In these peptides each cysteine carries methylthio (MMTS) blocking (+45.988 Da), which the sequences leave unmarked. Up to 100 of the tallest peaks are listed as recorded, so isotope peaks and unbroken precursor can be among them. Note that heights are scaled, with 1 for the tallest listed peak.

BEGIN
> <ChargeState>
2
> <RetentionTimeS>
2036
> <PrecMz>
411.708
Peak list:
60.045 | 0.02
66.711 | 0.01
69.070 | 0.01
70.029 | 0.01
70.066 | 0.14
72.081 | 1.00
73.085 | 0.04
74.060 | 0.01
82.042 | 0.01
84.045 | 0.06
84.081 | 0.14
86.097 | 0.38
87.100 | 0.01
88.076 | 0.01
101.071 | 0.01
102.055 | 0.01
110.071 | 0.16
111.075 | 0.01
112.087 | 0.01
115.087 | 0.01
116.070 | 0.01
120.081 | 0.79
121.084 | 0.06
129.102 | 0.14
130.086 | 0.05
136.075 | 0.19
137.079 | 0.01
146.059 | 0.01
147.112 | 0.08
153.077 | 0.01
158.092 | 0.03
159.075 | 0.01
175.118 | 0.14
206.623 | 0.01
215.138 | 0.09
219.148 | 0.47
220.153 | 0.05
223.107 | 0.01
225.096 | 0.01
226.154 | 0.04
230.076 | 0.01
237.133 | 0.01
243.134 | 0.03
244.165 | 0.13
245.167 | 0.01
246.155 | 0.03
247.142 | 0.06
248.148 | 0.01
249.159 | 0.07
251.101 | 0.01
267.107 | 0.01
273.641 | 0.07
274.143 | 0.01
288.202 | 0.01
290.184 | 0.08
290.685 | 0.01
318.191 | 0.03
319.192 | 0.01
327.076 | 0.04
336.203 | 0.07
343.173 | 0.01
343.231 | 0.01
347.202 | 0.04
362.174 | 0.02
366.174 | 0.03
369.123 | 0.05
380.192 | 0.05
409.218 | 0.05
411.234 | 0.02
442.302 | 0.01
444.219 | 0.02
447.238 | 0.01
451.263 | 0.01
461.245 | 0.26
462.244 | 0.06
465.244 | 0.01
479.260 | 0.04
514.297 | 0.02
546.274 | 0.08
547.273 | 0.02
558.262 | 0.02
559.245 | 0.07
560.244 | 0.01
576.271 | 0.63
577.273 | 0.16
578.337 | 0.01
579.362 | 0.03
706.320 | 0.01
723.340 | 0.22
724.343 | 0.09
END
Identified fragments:
175.12 y1 +R
246.16 y2 +A
347.20 y3 +T
461.25 y4 +N
576.27 y5 +N[Deamidated]
723.34 y6 +F
247.14 b2 +VF
158.09 y1-NH3
444.22 y4-NH3
558.26 y5-H2O
559.25 b5-H2O
219.15 a2
230.08 internal N[Deamidated]N
72.08 immonium V
74.06 immonium T
112.09 immonium R-NH3
120.08 immonium F
73.09 immonium V isotope
121.08 immonium F isotope
220.15 a2 isotope
248.15 b2 isotope
462.24 y4 isotope
560.24 b5-H2O isotope
577.27 y5 isotope
724.34 y6 isotope
Putative IDs:
1. VFN[Deamidated]NTAR | 98%
Elemental formula: C35H55N11O12
Share of listed intensity explained: 61%
Bond coverage: 6 of 6
Measured neutral mass: 821.401 Da

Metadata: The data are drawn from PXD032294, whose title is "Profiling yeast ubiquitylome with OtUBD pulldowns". Sample organism: Saccharomyces cerevisiae. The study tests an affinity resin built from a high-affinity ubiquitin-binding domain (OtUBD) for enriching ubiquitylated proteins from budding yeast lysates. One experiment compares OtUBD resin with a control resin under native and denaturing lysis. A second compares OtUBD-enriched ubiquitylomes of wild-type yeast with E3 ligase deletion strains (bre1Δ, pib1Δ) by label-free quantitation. Sample conditions: material: whole cell lysate, affinity pulldown eluate; medium: YPD; time: mid-exponential phase. The digestion used trypsin. The mass spectrometer used for acquisition was Q Exactive.